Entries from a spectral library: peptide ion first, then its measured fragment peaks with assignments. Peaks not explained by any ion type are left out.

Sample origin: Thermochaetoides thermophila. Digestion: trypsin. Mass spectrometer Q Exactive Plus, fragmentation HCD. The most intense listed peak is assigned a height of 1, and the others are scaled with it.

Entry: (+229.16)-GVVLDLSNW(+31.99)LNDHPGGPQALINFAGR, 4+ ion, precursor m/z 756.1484
110.071/0.06 <immonium H>
120.080/0.07 <immonium F>
175.118/0.06 <y1+>
201.123/0.04 <LS internal>
229.117/0.06 <LD internal>
230.169/0.05 <tag ion>
232.139/0.05 <y2+>
286.150/0.03 <y3-NH3+>
303.177/0.06 <y3+>
386.259/0.12 <b2+>
437.213/0.04 <PGGPQ internal>
450.246/0.09 <y4+>
485.327/0.28 <b3+>
508.251/0.04 <PGGPQA internal>
547.261/0.06 <y5-NH3+>
564.287/0.48 <y5+>
598.413/0.14 <b4+>
649.352/0.07 <y13++>
677.371/0.38 <y6+>
713.438/1.00 <b5+>
790.456/0.16 <y7+>
826.523/0.24 <b6+>
832.415/0.07 <y16++>
861.493/0.15 <y8+>
862.945/0.04 <b13++>
888.959/0.06 <y17++>
889.460/0.11 <y17++ iso1>
895.542/0.04 <b7-H2O+>
913.557/0.11 <b7+>
959.975/0.05 <b16-NH3++>
968.488/0.09 <b16++>
989.479/0.05 <y18-NH3++>
997.996/0.04 <y18++>
1027.598/0.04 <b8+>
1055.012/0.10 <y19++>
1072.527/0.04 <b18-NH3++>
1081.050/0.10 <b18++>
1086.598/0.04 <y10+>
1098.528/0.12 <y20++>
1116.559/0.12 <b19++>
1173.104/0.05 <b20++>
1200.639/0.04 <y12+>
1280.670/0.06 <y13-NH3+>
1297.696/0.33 <y13+>
ID confidence: 0.90

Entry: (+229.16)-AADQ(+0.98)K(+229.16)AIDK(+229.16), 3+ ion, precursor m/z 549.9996
230.169/0.39 <tag ion>
376.275/1.00 <y1+>
487.288/0.24 <b5++>
491.301/0.34 <y2+>
522.807/0.39 <b6++>
579.349/0.13 <b7++>
604.386/0.26 <y3+>
636.861/0.21 <b8++>
675.423/0.15 <y4+>
973.574/0.06 <b5+>
1044.607/0.07 <b6+>
ID confidence: 0.90